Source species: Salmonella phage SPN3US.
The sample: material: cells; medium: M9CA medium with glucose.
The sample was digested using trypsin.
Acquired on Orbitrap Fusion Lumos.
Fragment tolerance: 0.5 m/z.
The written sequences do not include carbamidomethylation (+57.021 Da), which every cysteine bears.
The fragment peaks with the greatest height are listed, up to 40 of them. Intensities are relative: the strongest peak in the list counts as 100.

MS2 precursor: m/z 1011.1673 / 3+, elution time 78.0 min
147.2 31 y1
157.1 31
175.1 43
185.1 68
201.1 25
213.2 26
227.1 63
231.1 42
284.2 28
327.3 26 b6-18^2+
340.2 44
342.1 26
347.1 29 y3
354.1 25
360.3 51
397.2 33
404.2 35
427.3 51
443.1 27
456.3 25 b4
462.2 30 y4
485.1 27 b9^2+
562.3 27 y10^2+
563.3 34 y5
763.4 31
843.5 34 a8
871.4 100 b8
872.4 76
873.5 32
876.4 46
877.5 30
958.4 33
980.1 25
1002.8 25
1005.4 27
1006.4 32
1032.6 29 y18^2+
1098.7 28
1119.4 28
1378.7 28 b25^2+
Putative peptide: RAEVSQSIPEILAEQQETM(ox)ALQTDAEK
Confidence: 0.90
Mods: oxidation on M19
Molecular formula: C126H211N35O49S
Calculated monoisotopic mass: 3030.4816 Da
Precursor mass error: -0.5 ppm
Residues the ladder does not order: R1-V4, S5-I8, E10-E17, T18-Q22